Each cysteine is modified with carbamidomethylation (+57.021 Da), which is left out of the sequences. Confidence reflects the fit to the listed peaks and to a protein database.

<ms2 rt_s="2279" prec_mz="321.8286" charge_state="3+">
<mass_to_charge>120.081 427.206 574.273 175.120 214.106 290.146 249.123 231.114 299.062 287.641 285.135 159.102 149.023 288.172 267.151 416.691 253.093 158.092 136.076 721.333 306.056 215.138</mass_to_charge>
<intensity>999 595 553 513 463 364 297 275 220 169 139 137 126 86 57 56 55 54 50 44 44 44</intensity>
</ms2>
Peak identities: y1 +R (175.120), y2 +D (290.146), y3 +H (427.206), y3^2 (214.106), y4 +F (574.273), y4^2 (287.641), y1-NH3 (158.092), y6-H2O^2 (416.691), a2 (215.138), internal HD (253.093), internal FH (285.135), imm F (120.081)
Interpretation: IEFFHDR
How sure: 99%
Modified residues: none
Calculated monoisotopic mass: 962.4610 Da
Matched intensity: 75%
Cleavages seen: 4 of 6
Neutral mass: 962.464 Da
Order taken from the database: I1-F3

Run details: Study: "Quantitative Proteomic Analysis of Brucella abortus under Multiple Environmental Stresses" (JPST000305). Origin (species): Brucella abortus. Conditions of this sample: strain: 104-M; material: cells. Digestion protease: trypsin. Data were collected on Q Exactive.